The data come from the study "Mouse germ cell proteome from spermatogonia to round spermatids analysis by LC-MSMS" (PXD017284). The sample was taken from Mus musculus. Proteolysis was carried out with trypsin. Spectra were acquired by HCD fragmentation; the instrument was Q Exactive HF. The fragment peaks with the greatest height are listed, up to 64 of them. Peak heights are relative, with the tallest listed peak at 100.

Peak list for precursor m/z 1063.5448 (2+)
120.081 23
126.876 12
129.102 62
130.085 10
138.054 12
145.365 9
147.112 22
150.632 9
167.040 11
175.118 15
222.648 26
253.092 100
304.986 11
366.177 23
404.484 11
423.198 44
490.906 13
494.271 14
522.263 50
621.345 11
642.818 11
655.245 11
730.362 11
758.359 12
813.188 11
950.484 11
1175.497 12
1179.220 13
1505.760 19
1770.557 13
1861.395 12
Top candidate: DHLGVVGLEQQEGSAAGFIAK, 0.90
Modifications: none
Elemental formula: C93H148N26O31
Theoretical neutral mass: 2125.0804 Da
Error: -2.5 ppm
Bonds covered: 7 of 20
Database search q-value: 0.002
Source protein: Centrosomal protein of 78 kDa (Cep78, Q6IRU7)
Location: 635-655
Species: Mus musculus
Observed mass: 2125.075 Da
What each peak is: y1 = 147.112, y10 = 950.484, y15 = 1505.760, b2 = 253.092, b3 = 366.177, b4 = 423.198, b5 = 522.263, b6 = 621.345, y1-H2O = 129.102, y1-NH3 = 130.085, a5 = 494.271, imm F = 120.081